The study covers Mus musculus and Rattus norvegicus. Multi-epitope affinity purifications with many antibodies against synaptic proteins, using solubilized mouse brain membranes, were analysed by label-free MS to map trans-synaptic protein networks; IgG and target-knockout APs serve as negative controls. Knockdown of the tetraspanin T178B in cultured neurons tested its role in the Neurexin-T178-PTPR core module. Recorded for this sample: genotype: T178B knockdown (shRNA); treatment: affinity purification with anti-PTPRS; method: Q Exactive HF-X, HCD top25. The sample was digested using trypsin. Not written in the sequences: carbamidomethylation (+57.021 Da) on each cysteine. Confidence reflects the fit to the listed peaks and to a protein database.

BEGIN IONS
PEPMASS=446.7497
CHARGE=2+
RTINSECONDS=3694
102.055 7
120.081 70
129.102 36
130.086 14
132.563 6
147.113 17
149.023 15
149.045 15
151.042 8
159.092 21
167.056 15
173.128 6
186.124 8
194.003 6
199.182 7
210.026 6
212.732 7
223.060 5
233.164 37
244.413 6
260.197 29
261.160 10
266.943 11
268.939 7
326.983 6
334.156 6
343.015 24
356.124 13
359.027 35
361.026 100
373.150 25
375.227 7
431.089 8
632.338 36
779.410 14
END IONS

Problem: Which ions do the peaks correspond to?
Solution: [(120.08, "imm(F)"), (129.10, "y(1)-H2O"), (130.09, "y(1)-NH3"), (147.11, "y(1)"), (159.09, "imm(W)"), (233.16, "a(2)"), (260.20, "y(2)"), (261.16, "b(2)"), (373.15, "internal WAD"), (375.23, "y(3)"), (632.34, "y(5)"), (779.41, "y(6)")]

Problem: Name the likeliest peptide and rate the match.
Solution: LFWADLK
ID confidence: 0.95

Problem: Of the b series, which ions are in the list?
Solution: b2.

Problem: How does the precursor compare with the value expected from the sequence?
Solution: -0.7 ppm, based on a calculated m/z of 446.7500.

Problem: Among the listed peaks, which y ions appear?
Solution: y1, y2, y3, y5 and y6.